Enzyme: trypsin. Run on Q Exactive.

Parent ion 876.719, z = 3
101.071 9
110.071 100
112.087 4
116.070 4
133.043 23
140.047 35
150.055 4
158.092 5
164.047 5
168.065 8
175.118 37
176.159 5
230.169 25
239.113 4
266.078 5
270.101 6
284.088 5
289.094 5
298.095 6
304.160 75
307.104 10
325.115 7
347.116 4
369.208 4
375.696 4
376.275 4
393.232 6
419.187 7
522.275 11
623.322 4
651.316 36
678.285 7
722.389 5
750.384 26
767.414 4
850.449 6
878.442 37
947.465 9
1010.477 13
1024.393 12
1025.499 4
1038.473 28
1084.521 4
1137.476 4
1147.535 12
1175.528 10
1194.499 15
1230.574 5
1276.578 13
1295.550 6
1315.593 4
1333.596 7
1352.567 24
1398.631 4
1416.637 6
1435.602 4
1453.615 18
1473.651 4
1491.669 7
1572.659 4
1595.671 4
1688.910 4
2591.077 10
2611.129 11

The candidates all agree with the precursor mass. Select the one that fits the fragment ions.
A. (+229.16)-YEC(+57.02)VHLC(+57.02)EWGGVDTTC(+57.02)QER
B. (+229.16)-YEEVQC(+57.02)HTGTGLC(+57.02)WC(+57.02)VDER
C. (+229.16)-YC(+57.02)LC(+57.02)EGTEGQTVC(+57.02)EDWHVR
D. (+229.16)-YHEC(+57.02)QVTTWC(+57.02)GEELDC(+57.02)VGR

Answer: B
The matched b and y ions number 4 for A, 20 for B, 2 for C and 4 for D.

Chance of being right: 99%
Ion assignments: 101.071 (imm(Q)); 110.071 (imm(H)); 112.087 (imm(R-NH3)); 133.043 (imm(C(cam))); 158.092 (y1-NH3); 175.118 (y1); 230.169 (whole tag); 239.113 (internal-HT); 270.101 (internal-C(+57.02)H-CO); 289.094 (internal-QC(+57.02)); 298.095 (internal-C(+57.02)H); 304.160 (y2); 347.116 (internal-C(+57.02)W); 393.232 (b1); 419.187 (y3); 522.275 (b2); 623.322 (a3); 651.316 (b3); 678.285 (y5); 722.389 (a4); 750.384 (b4); 850.449 (a5); 878.442 (b5); 1010.477 (a6); 1024.393 (y7); 1038.473 (b6); 1137.476 (y8); 1147.535 (a7); 1175.528 (b7); 1194.499 (y9); 1276.578 (b8); 1295.550 (y10); 1315.593 (b9-H2O); 1333.596 (b9); 1352.567 (y11); 1416.637 (b10-H2O); 1435.602 (y12-H2O); 1453.615 (y12); 1473.651 (b11-H2O); 1491.669 (b11); 1572.659 (y13-H2O)